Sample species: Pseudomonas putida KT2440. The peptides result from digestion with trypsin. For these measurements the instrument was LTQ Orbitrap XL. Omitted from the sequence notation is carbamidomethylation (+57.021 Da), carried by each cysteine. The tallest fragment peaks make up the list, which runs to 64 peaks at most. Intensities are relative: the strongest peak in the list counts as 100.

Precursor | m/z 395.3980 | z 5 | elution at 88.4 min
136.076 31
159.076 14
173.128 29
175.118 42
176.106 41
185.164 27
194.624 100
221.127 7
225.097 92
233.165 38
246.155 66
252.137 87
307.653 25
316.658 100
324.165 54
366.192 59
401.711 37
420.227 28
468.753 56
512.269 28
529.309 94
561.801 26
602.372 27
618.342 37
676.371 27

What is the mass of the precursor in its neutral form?
Neutral mass: 1971.954 Da; formula: (m/z − 1.00728) × 5.

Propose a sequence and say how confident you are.
SHVFGWKAEEAVEN(+0.98)GRR - 98%

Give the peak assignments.
316.658 y5++; 194.624 y3++; 225.097 b2; 252.137 y4++; 366.192 y6++; 324.165 b3; 175.118 y1; 401.711 y7++; 307.653 y5-H2O++

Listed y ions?
y1, y3, y4, y5, y6 and y7.

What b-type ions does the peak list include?
b2 and b3.